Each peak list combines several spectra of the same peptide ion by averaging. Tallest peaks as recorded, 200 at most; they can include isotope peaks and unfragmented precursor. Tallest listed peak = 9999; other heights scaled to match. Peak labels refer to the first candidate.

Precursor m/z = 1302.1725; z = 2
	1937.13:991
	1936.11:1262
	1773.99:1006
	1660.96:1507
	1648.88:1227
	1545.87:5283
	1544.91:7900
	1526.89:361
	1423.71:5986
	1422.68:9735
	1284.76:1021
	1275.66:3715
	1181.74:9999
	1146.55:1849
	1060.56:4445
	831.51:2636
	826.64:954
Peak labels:
* 826.64 = y4
* 1181.74 = y7 +PEE
* 1544.91 = y10 +SFE
* 1936.11 = y13 +YLD
* 831.51 = b4
* 1146.55 = b7 +LDS
* 1422.68 = b9 +FE
* 1648.88 = b11 +PE
* 1526.89 = y10-H2O
* 1275.66 = b8-H2O
* 1423.71 = b9 M+1
* 1545.87 = y10 M+1
* 1937.13 = y13 M+1
Peptide: (itraq8)-YAEYLDSFEPEEVYLK(itraq8) (90%)
Modified residues: an iTRAQ 8-plex tag on the N-terminus and an iTRAQ 8-plex tag on K16
Chemical formula: C108[13C]14H179N23[15N]2O37
Intensity explained: 87%
Bonds covered: 7 of 15
Protein: Succinate dehydrogenase subunit 5, mitochondrial (SDH5, Q9SX77)
Residues: 197-212
Species: Arabidopsis thaliana
Residues the ladder does not order: Y1-E3, L5-D6, F8-E9, P10-E11, V13-K16

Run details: Sample source (organism): Arabidopsis thaliana. MS/MS fragmentation: CID. Fragment masses are of low resolution, good to about 0.5 m/z.